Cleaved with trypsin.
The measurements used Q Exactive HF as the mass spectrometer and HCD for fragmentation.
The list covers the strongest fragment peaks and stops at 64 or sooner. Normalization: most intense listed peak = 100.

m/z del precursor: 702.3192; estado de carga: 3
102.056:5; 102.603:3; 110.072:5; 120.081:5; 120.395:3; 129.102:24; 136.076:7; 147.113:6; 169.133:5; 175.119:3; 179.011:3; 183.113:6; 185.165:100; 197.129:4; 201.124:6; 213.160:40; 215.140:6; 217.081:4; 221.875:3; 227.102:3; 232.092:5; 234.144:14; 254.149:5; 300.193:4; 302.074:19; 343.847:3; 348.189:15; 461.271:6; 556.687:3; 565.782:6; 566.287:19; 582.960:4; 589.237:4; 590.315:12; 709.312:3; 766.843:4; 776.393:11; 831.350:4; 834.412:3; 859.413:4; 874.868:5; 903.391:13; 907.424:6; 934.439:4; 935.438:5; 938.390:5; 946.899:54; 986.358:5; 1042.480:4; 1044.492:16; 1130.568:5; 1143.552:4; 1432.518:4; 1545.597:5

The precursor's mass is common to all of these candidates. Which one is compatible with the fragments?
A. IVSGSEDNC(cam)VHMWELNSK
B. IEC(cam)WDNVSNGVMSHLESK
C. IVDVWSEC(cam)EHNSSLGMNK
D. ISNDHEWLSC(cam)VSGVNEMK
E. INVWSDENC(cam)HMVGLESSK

Option: A; peptide: IVSGSEDNC(cam)VHMWELNSK.

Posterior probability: 99%
Peaks accounted for:
- y(1) +K, 147.113
- y(2) +S, 234.144
- y(3) +N, 348.189
- y(4) +L, 461.271
- y(5) +E, 590.315
- y(6) +W, 776.393
- y(7) +M, 907.424
- y(8) +H, 1044.492
- y(9) +V, 1143.552
- y(11)++ +NC(cam), 709.312
- y(12)++ +D, 766.843
- y(13)++ +E, 831.350
- y(14)++ +S, 874.868
- y(15)++ +G, 903.391
- y(16)++ +S, 946.899
- b(2) +IV, 213.160
- b(3) +S, 300.193
- y(1)-H2O, 129.102
- y(16)-NH3++, 938.390
- a(2), 185.165
- SE internal, 217.081
- SGS internal, 232.092
- E immonium, 102.056
- H immonium, 110.072